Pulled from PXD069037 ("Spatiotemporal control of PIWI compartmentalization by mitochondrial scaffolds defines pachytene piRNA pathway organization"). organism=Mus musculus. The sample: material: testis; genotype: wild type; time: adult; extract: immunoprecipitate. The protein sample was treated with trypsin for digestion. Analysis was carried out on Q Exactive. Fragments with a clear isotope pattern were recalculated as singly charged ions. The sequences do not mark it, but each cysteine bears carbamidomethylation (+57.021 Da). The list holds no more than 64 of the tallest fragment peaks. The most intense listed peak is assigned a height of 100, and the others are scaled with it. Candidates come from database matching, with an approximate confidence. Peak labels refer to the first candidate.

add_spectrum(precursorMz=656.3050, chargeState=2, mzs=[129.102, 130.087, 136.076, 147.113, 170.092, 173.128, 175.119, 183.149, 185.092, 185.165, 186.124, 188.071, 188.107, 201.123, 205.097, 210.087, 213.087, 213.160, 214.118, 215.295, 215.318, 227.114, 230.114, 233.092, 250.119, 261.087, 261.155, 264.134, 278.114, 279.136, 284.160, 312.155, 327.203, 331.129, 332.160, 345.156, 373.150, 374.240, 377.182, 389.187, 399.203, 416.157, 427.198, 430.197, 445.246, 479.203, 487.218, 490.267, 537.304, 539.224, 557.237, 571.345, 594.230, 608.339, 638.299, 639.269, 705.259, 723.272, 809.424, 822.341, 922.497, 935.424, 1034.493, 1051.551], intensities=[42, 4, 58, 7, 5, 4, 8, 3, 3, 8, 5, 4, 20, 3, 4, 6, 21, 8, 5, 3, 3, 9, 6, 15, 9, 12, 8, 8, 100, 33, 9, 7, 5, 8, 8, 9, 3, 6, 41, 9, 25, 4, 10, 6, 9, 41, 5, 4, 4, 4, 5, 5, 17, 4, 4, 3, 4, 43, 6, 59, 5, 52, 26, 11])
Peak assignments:
  175.119 y1 +R
  479.203 y4 +GSC
  594.230 y5 +D
  723.272 y6 +E
  822.341 y7 +V
  935.424 y8 +L
  1034.493 y9 +V
  278.114 b2 +YN
  377.182 b3 +V
  490.267 b4 +L
  705.259 y6-H2O
  261.087 b2-NH3
  250.119 a2
  185.165 internal VL-CO
  186.124 internal NV-CO
  213.160 internal VL
  214.118 internal NV
  327.203 internal NVL
  136.076 immonium Y
Peptide candidates:
1. YNVLVEDGSCR: 99%
Error: +2.2 ppm
Explained intensity: 57%
Cleavages seen: 7 of 10
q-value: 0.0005
From protein: F-box only protein 21 (Fbxo21, Q8VDH1)
Residues: 551-561
Observed mass: 1310.595 Da
Specificity: one end was not made by the enzyme
Order not shown by the fragments: Y1-N2, G8-C10